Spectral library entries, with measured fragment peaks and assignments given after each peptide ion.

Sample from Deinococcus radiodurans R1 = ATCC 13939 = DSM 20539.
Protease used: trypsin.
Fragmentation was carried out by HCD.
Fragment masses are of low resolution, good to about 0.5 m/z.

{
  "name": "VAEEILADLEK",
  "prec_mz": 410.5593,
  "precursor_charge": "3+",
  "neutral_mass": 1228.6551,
  "productMz": [575.4, 392.2, 171.2, 300.3, 263.2, 258.2, 504.3, 330.2, 393.3, 429.3, 201.2, 688.5, 260.9, 365.3, 115.1, 215.4, 347.7, 374.4, 389.3, 276.1, 254.2, 185.2, 229.0, 211.3, 240.2, 173.1, 169.1, 401.3, 123.1, 113.0, 279.2, 357.1, 358.1, 223.2, 147.2, 121.2, 197.2, 165.2, 243.3, 542.4, 155.0, 375.2, 141.1, 372.2, 125.2, 259.1, 273.9, 151.2, 186.9, 245.9, 328.1, 354.1, 390.5, 137.2, 362.9, 239.3, 199.2, 135.1, 189.2, 136.2, 153.2, 346.1, 319.9, 352.2, 298.3, 159.2, 309.0, 183.2, 329.0, 339.0, 350.3, 297.2, 133.2, 282.0, 551.7, 177.2, 253.2, 193.3, 567.3, 231.1, 131.2, 486.4, 241.2, 337.3, 543.3, 331.3, 130.2, 541.2, 415.4, 179.2, 207.3, 271.3, 355.2, 471.4, 213.3, 336.3, 237.2, 353.2, 396.0, 356.4],
  "I": [100, 89, 57, 53, 49, 48, 45, 44, 42, 40, 32, 31, 29, 27, 27, 26, 26, 26, 25, 25, 24, 24, 23, 23, 21, 20, 20, 19, 19, 19, 18, 18, 17, 17, 17, 17, 17, 17, 16, 16, 16, 16, 16, 16, 16, 15, 15, 15, 15, 15, 14, 14, 14, 14, 14, 14, 13, 13, 13, 13, 13, 13, 13, 12, 12, 12, 12, 12, 12, 12, 12, 12, 11, 11, 11, 11, 11, 11, 11, 11, 11, 10, 10, 10, 10, 10, 10, 10, 10, 10, 10, 10, 10, 10, 10, 10, 9, 9, 9, 9],
  "ion": ["y5", "", "b2", "b3", "", "", "y4", "", "", "b4", "", "y6", "", "", "", "", "", "", "y3", "", "", "", "", "", "", "", "", "y7 2+ or a4", "", "", "", "", "", "", "y1", "", "", "", "", "b5 or b10 2+", "", "", "", "", "", "", "", "", "", "", "", "", "", "", "", "", "", "", "", "", "b2-H2O", "", "", "", "", "", "", "", "", "", "", "", "", "", "", "", "", "", "", "", "", "", "", "", "", "", "", "", "", "", "", "", "", "", "", "", "", "", "", ""]
}
Confidence: 0.99

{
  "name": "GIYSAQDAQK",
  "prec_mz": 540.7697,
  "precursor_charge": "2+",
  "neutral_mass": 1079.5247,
  "productMz": [136.1, 143.1, 747.5, 660.4, 910.6, 159.2, 110.1, 275.2, 171.1, 175.2, 237.1, 461.4, 209.2, 893.7, 748.4, 346.2, 223.2, 843.5, 713.6, 129.2, 879.7, 147.2, 707.5, 911.6, 589.4, 852.6, 523.3, 723.5, 348.3, 844.5, 244.2, 746.5, 251.2, 753.6, 661.5, 739.5, 258.1, 456.0, 200.2, 341.3, 714.5, 942.6, 376.1, 187.2, 130.2, 240.0, 621.6, 522.6, 980.7, 851.8, 417.4, 892.6, 842.5, 415.0, 239.2, 500.4, 600.2, 421.3, 509.3, 532.3, 315.2, 249.1, 438.3, 496.5, 507.5, 455.1, 210.2, 173.2, 257.2, 213.2, 531.3, 349.4, 127.2, 238.2, 447.2, 508.5, 304.1, 115.2, 464.4, 730.5, 356.8, 808.5, 740.4, 554.4, 343.1, 183.3, 729.5, 185.2, 474.1, 422.3, 256.2, 700.6, 482.9, 298.0, 624.4, 201.2, 718.5, 735.7, 144.0, 202.3],
  "I": [100, 62, 61, 33, 30, 18, 18, 17, 16, 14, 14, 14, 13, 13, 13, 13, 12, 12, 12, 11, 11, 11, 11, 11, 10, 10, 10, 10, 10, 9, 9, 9, 9, 9, 9, 9, 9, 9, 8, 8, 8, 8, 7, 7, 7, 7, 7, 7, 7, 7, 7, 7, 7, 7, 7, 7, 7, 7, 6, 6, 6, 6, 6, 6, 6, 6, 6, 6, 6, 6, 6, 6, 5, 5, 5, 5, 5, 5, 5, 5, 5, 5, 5, 5, 5, 5, 4, 4, 4, 4, 4, 4, 4, 4, 4, 4, 4, 4, 4, 4],
  "ion": ["Imm-Y", "a2", "y7", "y6", "y8", "", "", "y2", "b2", "", "", "y4", "", "", "y7 M+1", "y3", "", "", "", "y1-H2O", "", "y1", "", "y8 M+1", "y5", "", "", "", "", "", "", "", "", "", "y6 M+1", "", "", "y8 2+", "", "", "", "", "", "", "", "", "", "", "", "", "", "y8-H2O", "", "", "", "", "", "b4", "", "", "", "", "", "", "", "", "", "", "y2-H2O", "", "", "", "", "", "", "", "", "", "", "y7-NH3", "", "", "", "", "", "", "y7-H2O", "", "", "", "", "", "", "", "", "", "", "", "", ""]
}
Confidence: 0.99

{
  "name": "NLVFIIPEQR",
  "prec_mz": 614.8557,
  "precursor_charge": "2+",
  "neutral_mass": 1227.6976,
  "productMz": [902.7, 871.7, 244.2, 200.2, 872.7, 228.2, 327.3, 529.4, 159.2, 1001.8, 642.5, 755.6, 187.2, 329.3, 903.7, 436.5, 1041.8, 303.3, 512.4, 1002.8, 357.3, 1042.8, 268.2, 873.7, 143.2, 474.4, 245.2, 774.6, 183.3, 604.6, 530.3, 330.2, 756.6, 227.4, 155.1, 626.4, 605.6, 309.3, 643.4, 511.5, 360.3, 328.2, 375.3, 587.4, 247.3, 707.6, 175.2, 446.5, 255.2, 853.7, 539.5, 521.4, 596.6, 229.2, 219.2, 717.5, 325.3, 141.1, 310.4, 299.2, 333.4, 129.2, 160.2, 1124.8, 120.1, 240.3, 547.4, 233.2, 493.2, 854.7, 114.2, 171.1, 454.2, 513.3, 286.3, 627.4, 215.2, 199.3, 201.2, 147.1, 261.2, 608.5, 426.4, 725.6, 437.3, 781.3, 718.4, 427.5, 689.5, 775.6, 688.6, 460.4, 243.3, 185.3, 542.5, 340.4, 226.2, 801.7, 284.2, 173.2],
  "I": [100, 86, 67, 54, 48, 48, 44, 42, 42, 36, 30, 29, 25, 24, 21, 17, 15, 15, 13, 10, 10, 9, 9, 9, 9, 8, 8, 7, 7, 6, 6, 6, 6, 6, 6, 5, 5, 5, 5, 5, 5, 4, 4, 4, 4, 4, 4, 4, 4, 4, 4, 4, 3, 3, 3, 3, 3, 3, 3, 3, 3, 3, 3, 3, 3, 3, 3, 3, 3, 3, 3, 3, 3, 3, 3, 3, 3, 3, 3, 3, 3, 3, 3, 3, 2, 2, 2, 2, 2, 2, 2, 2, 2, 2, 2, 2, 2, 2, 2, 2],
  "ion": ["y7", "", "", "a2", "", "b2", "b3", "y4", "", "y8", "y5", "y6", "", "", "y7 M+1", "", "", "y2", "y4-NH3", "y8 M+1", "", "", "", "", "", "b4", "", "", "", "", "y4 M+1", "", "y6 M+1", "", "", "", "", "b3-H2O", "y5 M+1", "y4-H2O", "", "", "", "b5", "", "", "y1", "a4", "", "", "", "", "", "", "", "", "", "", "", "", "", "", "", "", "Imm-F", "", "", "", "", "", "", "", "", "y4-NH3 M+1", "y2-NH3", "", "", "", "", "", "", "", "", "", "", "", "", "", "", "", "", "", "", "", "", "", "", "", "", ""]
}
Confidence: 0.99

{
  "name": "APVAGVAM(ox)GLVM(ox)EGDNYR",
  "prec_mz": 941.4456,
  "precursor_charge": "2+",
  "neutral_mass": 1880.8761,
  "productMz": [900.6, 268.2, 396.2, 1169.7, 1259.7, 495.4, 753.5, 999.6, 624.4, 1388.8, 1105.8, 1323.8, 169.2, 452.4, 935.5, 1544.0, 836.5, 901.5, 1252.9, 1387.9, 1316.9, 1480.0, 467.5, 339.3, 906.1, 1480.9, 325.2, 368.2, 446.3, 1324.8, 566.3, 1614.9, 1487.1, 567.3, 228.3, 754.3, 545.9, 1170.8, 1063.7, 175.2, 637.3, 1106.7, 711.1, 424.3, 197.2, 872.3, 617.4, 863.6, 392.1, 869.5, 713.4, 341.2, 1235.6, 1260.8, 299.4, 370.3, 1134.9, 730.5, 240.2, 883.6, 862.7, 525.2, 1280.9, 580.4, 1000.7, 1188.8, 1650.1, 453.3, 932.6, 731.8, 762.5, 1295.1, 607.2, 627.4, 1424.0, 492.3, 837.4, 903.7, 875.0, 649.4, 572.6, 1367.4, 389.1, 715.2, 756.0, 659.4, 982.9, 476.7, 776.0, 519.2, 1426.6, 557.3, 747.0, 1189.9, 494.3, 1545.7, 340.4, 386.0, 200.3, 695.4],
  "I": [100, 88, 84, 75, 59, 55, 53, 51, 51, 50, 49, 46, 46, 43, 42, 41, 37, 34, 34, 34, 31, 31, 31, 31, 31, 31, 30, 30, 30, 30, 30, 28, 28, 23, 23, 23, 22, 21, 21, 20, 20, 20, 20, 20, 19, 19, 19, 19, 19, 18, 18, 17, 17, 17, 17, 17, 17, 17, 17, 16, 16, 15, 15, 15, 15, 15, 15, 14, 14, 14, 13, 13, 13, 13, 13, 13, 13, 13, 12, 12, 12, 12, 12, 12, 12, 12, 12, 12, 12, 12, 12, 11, 11, 11, 11, 11, 11, 11, 11, 11],
  "ion": ["y7", "b3", "b5", "y10", "", "b6", "y6", "y8", "y5", "", "", "", "b2", "y3", "", "y14", "", "y7 M+1", "", "y12", "y11", "", "", "b4", "y17 2+", "", "", "", "", "", "b7", "y15", "", "", "", "y6 M+1", "", "y10 M+1", "", "y1", "", "", "", "", "", "", "", "", "", "", "b8", "", "", "", "", "", "", "", "a3", "b10", "", "", "", "", "y8 M+1", "", "", "y3 M+1", "precursor-H2O 2+", "", "", "", "", "", "", "", "", "", "", "", "", "", "", "", "", "", "", "", "", "", "", "", "", "", "", "", "", "", "", "b8-H2O"]
}
Confidence: 0.99

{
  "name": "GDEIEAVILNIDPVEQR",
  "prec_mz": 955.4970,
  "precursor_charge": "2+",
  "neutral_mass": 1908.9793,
  "productMz": [628.5, 1196.8, 970.7, 1083.8, 1084.6, 1197.9, 302.2, 629.4, 938.7, 971.8, 1286.9, 704.3, 303.2, 541.8, 1020.0, 856.6, 714.4, 828.6, 175.1, 783.7, 384.3, 743.5, 922.2, 356.8, 598.4, 1021.7, 502.3, 1173.9, 827.6, 555.7, 1295.8, 423.3, 1422.0, 980.8, 225.2, 727.6, 476.3, 233.1, 284.1, 994.9, 401.3, 273.3, 663.4, 1589.7, 614.5, 201.0, 567.3, 802.4, 636.0, 395.2, 708.4, 1183.2, 953.3, 527.0, 405.3, 760.4, 844.4, 455.2, 513.7, 1053.5, 491.3, 1296.8, 726.3, 425.2, 490.2, 902.8, 655.5, 1209.9, 1123.5, 286.3, 665.5, 432.4, 826.5, 959.5, 940.4, 503.0, 700.5, 1184.7, 1068.1, 1226.7, 1038.9, 344.1, 343.2, 326.3, 442.3, 867.5, 406.2, 555.0, 266.2, 912.7, 778.4, 230.3, 426.1, 497.4, 1024.9, 675.2, 241.5, 387.1, 672.5, 290.1],
  "I": [100, 77, 50, 50, 47, 47, 43, 42, 40, 36, 30, 29, 25, 24, 23, 21, 21, 21, 21, 21, 20, 19, 19, 19, 19, 19, 19, 18, 18, 17, 17, 17, 17, 17, 16, 16, 16, 16, 16, 15, 15, 15, 15, 15, 14, 14, 14, 14, 14, 14, 13, 13, 13, 13, 13, 13, 13, 13, 13, 13, 13, 12, 12, 12, 12, 12, 12, 12, 12, 12, 12, 12, 12, 12, 12, 12, 12, 12, 11, 11, 11, 11, 11, 11, 11, 11, 11, 11, 11, 11, 10, 10, 10, 10, 10, 10, 10, 10, 10, 10],
  "ion": ["y5", "y10", "y8", "y9", "", "y10 M+1", "b3", "y5 M+1", "", "y8 M+1", "", "", "", "", "", "y7", "b7", "", "", "", "", "y6", "", "", "", "", "", "", "b8", "", "y11", "", "", "", "", "", "", "", "", "", "", "", "", "", "", "", "", "", "", "", "", "", "", "", "", "", "", "", "", "", "", "y11 M+1", "", "", "", "", "", "", "", "", "", "y3", "", "", "", "", "", "", "", "", "", "", "", "", "", "", "", "", "", "", "", "", "", "", "", "", "", "", "", ""]
}
Confidence: 0.99

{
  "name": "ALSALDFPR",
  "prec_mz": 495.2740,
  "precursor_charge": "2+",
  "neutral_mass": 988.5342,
  "productMz": [805.6, 157.2, 419.3, 534.4, 185.2, 272.3, 806.8, 718.5, 647.5, 477.4, 175.3, 254.2, 120.2, 159.2, 255.2, 201.2, 131.2, 145.1, 173.2, 371.9, 210.2, 325.3, 110.2, 459.3, 387.3, 148.1, 227.2, 716.3, 229.2, 648.4, 420.5, 588.5, 215.2, 158.2, 343.2, 544.5, 587.4, 461.2, 478.3, 717.5, 429.2, 251.1, 299.4, 815.6, 405.3, 369.1, 489.3, 331.2, 199.2, 279.3, 219.1, 176.2, 328.3, 212.0, 363.2, 365.2, 442.2, 690.4, 115.1, 286.2, 431.3, 231.2, 787.6, 345.7, 479.3, 451.2, 261.0, 502.8, 276.8, 268.9, 371.3, 341.0, 247.1, 183.1, 402.4, 169.1, 463.2, 664.6, 789.7, 314.3, 327.2, 155.2, 504.4, 441.2, 617.5, 129.2, 385.6, 358.3, 460.3, 394.3, 273.3, 415.3, 375.2, 462.2, 295.2, 141.1, 315.3, 877.5, 282.2, 348.3],
  "I": [100, 57, 52, 33, 30, 22, 20, 19, 18, 18, 15, 13, 13, 10, 8, 8, 8, 7, 7, 7, 7, 7, 7, 6, 6, 6, 6, 6, 5, 5, 5, 5, 5, 5, 5, 5, 5, 5, 4, 4, 4, 4, 4, 4, 4, 4, 4, 4, 4, 4, 4, 4, 4, 4, 4, 4, 4, 4, 4, 4, 4, 4, 4, 4, 3, 3, 3, 3, 3, 3, 3, 3, 3, 3, 3, 3, 3, 3, 3, 3, 3, 3, 3, 3, 3, 3, 3, 3, 3, 3, 3, 3, 3, 3, 3, 3, 3, 3, 3, 3],
  "ion": ["y7", "a2", "y3", "y4", "b2", "y2 or b3", "y7 M+1", "y6 or b7", "y5", "", "y1", "b3-H2O or y2-H2O", "Imm-F", "", "", "", "", "", "", "", "", "b4-H2O", "", "", "", "", "", "", "", "y5 M+1", "", "", "", "", "b4", "", "", "", "", "", "", "", "", "", "", "", "", "", "", "", "", "", "", "", "", "", "", "", "", "", "", "", "", "", "", "", "", "", "", "", "", "", "", "", "", "", "", "", "", "", "", "", "", "", "", "", "", "", "", "", "", "", "", "", "", "", "", "", "", ""]
}
Confidence: 0.99